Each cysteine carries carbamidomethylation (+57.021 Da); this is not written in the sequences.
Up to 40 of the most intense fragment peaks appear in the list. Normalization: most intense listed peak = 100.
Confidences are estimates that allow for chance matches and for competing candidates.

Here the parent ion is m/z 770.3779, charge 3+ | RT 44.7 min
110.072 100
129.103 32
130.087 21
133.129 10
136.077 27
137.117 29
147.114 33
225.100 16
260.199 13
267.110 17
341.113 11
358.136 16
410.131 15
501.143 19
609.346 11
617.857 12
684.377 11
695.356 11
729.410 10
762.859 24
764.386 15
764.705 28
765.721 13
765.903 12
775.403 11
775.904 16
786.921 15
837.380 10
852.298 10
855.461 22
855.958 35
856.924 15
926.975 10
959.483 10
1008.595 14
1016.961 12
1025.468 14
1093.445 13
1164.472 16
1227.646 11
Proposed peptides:
* (pyro)-QDNCVHDLQAHNKEIYTIK: very high, 99%
Molecular formula: C99H153N29O33S
Matched intensity: 62%
Bonds covered: 10 of 18
Organism: Homo sapiens
Residues the ladder does not order: Q1-N3, L8-Q9, N12-T17
Marked peaks: imm(H) (110.072) | y14^2 iso1 (855.958) | y1 (147.114) | y1-H2O (129.103) | precursor-NH3^3 (764.705) | imm(Y) (136.077) | y14^2 (855.461) | y1-NH3 (130.087) | b4 (501.143) | b10 (1164.472) | precursor-H2O^3 (764.386) | y13^2 (786.921) | y8 (1008.595) | b17^2 (1025.468) | y2 (260.199) | b9 (1093.445) | b17-NH3^2 (1016.961) | b3 (341.113) | y12^2 (729.410) | b7 (852.298)

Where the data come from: Sample species: Homo sapiens. Recorded for this sample: extract: whole proteome; method: triplex SILAC (light/medium/heavy), basic reversed-phase fractionation, Q Exactive; silac mix: light DMSO, medium lenalidomide 1 uM, heavy lenalidomide 10 uM; fraction: 22. The proteins had been digested by trypsin. The spectra were recorded with HCD fragmentation.